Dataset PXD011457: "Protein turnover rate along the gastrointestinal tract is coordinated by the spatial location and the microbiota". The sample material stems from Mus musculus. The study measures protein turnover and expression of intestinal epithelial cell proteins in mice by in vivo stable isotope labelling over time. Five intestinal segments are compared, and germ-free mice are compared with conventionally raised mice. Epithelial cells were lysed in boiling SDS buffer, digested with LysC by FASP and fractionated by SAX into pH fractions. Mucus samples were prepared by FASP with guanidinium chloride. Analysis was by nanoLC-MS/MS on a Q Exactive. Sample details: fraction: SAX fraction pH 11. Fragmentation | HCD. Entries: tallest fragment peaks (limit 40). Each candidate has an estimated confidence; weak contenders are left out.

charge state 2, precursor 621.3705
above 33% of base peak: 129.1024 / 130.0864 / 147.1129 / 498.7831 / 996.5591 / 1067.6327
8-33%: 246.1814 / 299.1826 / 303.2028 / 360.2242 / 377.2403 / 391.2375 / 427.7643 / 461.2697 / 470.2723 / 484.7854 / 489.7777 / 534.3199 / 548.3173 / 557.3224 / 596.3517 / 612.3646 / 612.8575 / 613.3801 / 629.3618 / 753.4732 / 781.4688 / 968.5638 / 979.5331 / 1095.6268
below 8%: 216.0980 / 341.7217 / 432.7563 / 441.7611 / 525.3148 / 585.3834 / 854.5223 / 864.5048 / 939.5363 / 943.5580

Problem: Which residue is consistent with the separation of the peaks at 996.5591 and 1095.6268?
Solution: Here the gap is 99.0677, a match for valine (V) with its residue mass of 99.0684.

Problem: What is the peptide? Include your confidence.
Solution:
  VARKSAPATGGVK (99%)

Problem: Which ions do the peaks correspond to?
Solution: 129.1024 y1-H2O, 130.0864 y1-NH3, 147.1129 y1, 216.0980 internal-TGG, 246.1814 y2, 303.2028 y3, 360.2242 y4, 391.2375 b8(2+), 432.7563 b9-H2O(2+), 441.7611 b9(2+), 461.2697 y5, 470.2723 b10(2+), 489.7777 b11-H2O(2+), 498.7831 b11(2+), 525.3148 b5-NH3, 548.3173 b12(2+), 585.3834 a6, 596.3517 b6-NH3, 612.3646 precursor-H2O(2+), 612.8575 precursor-NH3(2+), 613.3801 b6, 629.3618 y7, 753.4732 a8, 781.4688 b8, 864.5048 b9-H2O, 939.5363 b10, 968.5638 a11, 979.5331 b11-NH3, 996.5591 b11, 1067.6327 a12, 1095.6268 b12

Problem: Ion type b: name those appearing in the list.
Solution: b6, b8, b9, b10, b11 and b12.

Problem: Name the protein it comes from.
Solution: Histone H3 (H3f4, A0A8I4SYN6), residues 25 to 37.